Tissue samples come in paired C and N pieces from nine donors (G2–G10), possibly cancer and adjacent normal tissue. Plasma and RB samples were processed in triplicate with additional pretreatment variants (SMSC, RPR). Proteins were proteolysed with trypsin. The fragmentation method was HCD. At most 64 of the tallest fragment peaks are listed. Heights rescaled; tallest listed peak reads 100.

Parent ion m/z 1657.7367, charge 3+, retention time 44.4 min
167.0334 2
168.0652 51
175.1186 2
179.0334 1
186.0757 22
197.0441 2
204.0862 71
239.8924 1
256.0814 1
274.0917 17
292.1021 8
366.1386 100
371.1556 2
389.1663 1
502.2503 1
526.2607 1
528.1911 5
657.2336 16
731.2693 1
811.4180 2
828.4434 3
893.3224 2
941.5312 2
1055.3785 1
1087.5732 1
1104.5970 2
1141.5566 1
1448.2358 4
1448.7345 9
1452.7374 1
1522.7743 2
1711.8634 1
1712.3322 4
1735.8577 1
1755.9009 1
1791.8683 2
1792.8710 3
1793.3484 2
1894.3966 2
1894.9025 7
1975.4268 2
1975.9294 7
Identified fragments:
168.0652: ox HexNAc-2H2O
175.1186: y1
186.0757: ox HexNAc-H2O
204.0862: ox HexNAc
274.0917: ox NeuAc-H2O
292.1021: ox NeuAc
366.1386: ox HexHexNAc
371.1556: b4-18
389.1663: b4
502.2503: b5
526.2607: y4
528.1911: ox Hex2HexNAc
657.2336: ox HexHexNAcNeuAc
811.4180: b8-17
828.4434: b8
941.5312: b9
1087.5732: b10-17
1104.5970: b10
1141.5566: Y4^3
1448.2358: Y1^2
1448.7345: Y1^2+i
1755.9009: b17
Candidate sequences:
  SDSVILNVLYGPDAPTISPLN(+2278.81)TSYR, 0.90
Modified residues: an N-glycan of composition HexNAc5Hex6NeuAc1 on N21 | Calculated monoisotopic mass: 4970.1848 Da | Precursor error: +0.7 ppm | Explained intensity: 87% | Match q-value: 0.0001 | Order not shown by the fragments: S1-V4, L6-V8, G11-I17, S18-N21, T22-Y24